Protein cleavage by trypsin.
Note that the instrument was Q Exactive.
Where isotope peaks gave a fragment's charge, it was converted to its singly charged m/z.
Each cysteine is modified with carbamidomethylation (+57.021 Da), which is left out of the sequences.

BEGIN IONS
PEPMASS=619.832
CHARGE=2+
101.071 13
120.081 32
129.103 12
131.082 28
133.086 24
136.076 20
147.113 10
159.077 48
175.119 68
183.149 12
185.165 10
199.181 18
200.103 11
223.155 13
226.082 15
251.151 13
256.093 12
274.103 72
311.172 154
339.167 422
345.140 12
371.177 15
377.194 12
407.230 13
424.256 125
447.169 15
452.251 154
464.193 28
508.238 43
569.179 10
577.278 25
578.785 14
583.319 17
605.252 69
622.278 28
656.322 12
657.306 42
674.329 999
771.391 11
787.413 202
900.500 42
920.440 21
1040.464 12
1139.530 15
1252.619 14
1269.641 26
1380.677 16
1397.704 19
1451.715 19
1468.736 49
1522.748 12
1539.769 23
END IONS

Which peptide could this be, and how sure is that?
1. (pyro)-QNLLLPLCER - firm, 99%

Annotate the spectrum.
mz,ion
101.071,immonium Q
175.119,y1
226.082,b2
311.172,a3
339.167,b3
371.177,internal PLC
424.256,a4
447.169,y3-NH3
452.251,b4
464.193,y3
577.278,y4
656.322,y5-H2O
657.306,y5-NH3
674.329,y5
787.413,y6
900.500,y7

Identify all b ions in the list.
b2, b3 and b4.

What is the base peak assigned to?
m/z 674.329 corresponds to y5, i.e. the last 5 residues (PLCER), charge 1+.

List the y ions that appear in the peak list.
y1, y3, y4, y5, y6 and y7.